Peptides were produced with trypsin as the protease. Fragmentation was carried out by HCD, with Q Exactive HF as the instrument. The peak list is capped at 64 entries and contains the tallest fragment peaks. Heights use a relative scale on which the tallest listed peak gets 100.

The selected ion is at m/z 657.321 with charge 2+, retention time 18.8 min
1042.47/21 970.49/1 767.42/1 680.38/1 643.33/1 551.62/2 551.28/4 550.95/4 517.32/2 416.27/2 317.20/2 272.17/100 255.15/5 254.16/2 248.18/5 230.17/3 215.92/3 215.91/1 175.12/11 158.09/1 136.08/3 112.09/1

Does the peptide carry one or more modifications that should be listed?
Yes. To report: a TMT 6/10/11-plex tag on the N-terminus and carbamidomethylation on C6.

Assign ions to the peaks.
175.12 is y1 | 272.17 is y2 | 317.20 is b1 | 416.27 is b2 | 517.32 is b3 | 680.38 is b4 | 767.42 is b5 | 1042.47 is b7 | 158.09 is y1-NH3 | 254.16 is y2-H2O | 255.15 is y2-NH3 | 112.09 is imm(R-NH3) | 136.08 is imm(Y) | 230.17 is cleaved tag

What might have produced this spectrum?
[TMT6plex]-SVTYSC[Carbamidomethyl]DPR
ID confidence: 99%

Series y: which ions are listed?
y1 and y2.

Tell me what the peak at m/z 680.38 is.
The ion b4 gives the peak at m/z 680.38; it corresponds to the first 4 residues (SVTY), charge 1+.